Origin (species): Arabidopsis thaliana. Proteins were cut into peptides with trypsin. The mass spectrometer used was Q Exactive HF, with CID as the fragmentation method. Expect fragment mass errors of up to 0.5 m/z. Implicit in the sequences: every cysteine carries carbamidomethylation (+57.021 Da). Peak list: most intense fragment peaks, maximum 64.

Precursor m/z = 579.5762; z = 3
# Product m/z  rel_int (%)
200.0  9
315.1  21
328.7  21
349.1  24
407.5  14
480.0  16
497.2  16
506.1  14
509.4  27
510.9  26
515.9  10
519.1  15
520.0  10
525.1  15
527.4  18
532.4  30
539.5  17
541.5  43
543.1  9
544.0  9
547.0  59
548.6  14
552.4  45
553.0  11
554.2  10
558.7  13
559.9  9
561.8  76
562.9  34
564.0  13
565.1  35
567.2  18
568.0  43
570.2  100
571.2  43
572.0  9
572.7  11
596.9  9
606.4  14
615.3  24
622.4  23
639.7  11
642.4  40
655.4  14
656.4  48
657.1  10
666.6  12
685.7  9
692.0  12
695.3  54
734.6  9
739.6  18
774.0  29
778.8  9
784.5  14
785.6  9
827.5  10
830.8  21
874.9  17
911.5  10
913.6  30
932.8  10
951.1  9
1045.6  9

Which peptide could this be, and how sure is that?
  SRAM[Oxidation]TEM[Oxidation]NGAFCSSR - 0.99

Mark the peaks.
349.1	y3
656.4	y5
328.7	y5++
315.1	b3
506.1	b9++
541.5	b10++
532.4	b10-H2O++

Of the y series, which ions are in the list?
y3 and y5.

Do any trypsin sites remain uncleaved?
The count is 1, after R2.